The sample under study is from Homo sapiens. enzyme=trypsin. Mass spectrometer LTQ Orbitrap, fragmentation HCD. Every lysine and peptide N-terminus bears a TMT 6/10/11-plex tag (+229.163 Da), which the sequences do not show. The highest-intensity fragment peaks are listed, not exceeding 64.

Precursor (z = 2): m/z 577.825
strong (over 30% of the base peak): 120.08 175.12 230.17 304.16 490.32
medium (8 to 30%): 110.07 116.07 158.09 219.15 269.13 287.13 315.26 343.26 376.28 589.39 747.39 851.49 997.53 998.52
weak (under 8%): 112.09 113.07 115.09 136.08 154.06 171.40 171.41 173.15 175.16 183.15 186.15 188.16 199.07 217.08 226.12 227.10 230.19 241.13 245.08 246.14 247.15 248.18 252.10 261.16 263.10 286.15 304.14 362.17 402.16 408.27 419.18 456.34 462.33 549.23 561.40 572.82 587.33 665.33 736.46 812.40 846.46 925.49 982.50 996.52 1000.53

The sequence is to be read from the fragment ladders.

The precursor is at m/z 577.825, its charge is 2+, and its neutral mass is 1153.635 Da.

y series read C-terminus first; origin at water plus a proton (19.018):
y1 175.12: +156.10 = R
y2 304.16: +129.04 = E
y3 419.18: +115.02 = D
y5 665.33: +246.15 = a mass that would fit F + V
y6 812.40: +147.07 = F
MH+ exceeds the last y ion by 342.24, corresponding to L/I with the terminal +229.16

Reading the b ions from the N-terminus, with a proton (1.007) as the start:
b1 343.26: +342.25 = L/I with the terminal +229.16
b2 490.32: +147.06 = F
b3 589.39: +99.07 = V
b4 736.46: +147.07 = F
b5 851.49: +115.03 = D
From the end of the b ladder to the whole peptide (MH+, less water): 285.14 = a mass that would fit E + R, or V + W

The matched peptide reads LFVFDER and has a calculated mass of 1153.633 Da. Note that the steps do not separate L from I.

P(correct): 99%
Explained peaks: 112.09: imm R-NH3, 120.08: imm F, 158.09: y1-NH3, 175.12: y1, 217.08: int DE-CO, 219.15: int FV-CO, 230.17: cleaved tag, 245.08: int DE, 247.15: int FV, 263.10: int FD, 286.15: y2-H2O, 287.13: y2-NH3, 304.16: y2, 315.26: a1, 343.26: b1, 362.17: int VFD, 402.16: y3-NH3, 419.18: y3, 462.33: a2, 490.32: b2, 549.23: y4-NH3, 561.40: a3, 589.39: b3, 665.33: y5, 736.46: b4, 812.40: y6, 851.49: b5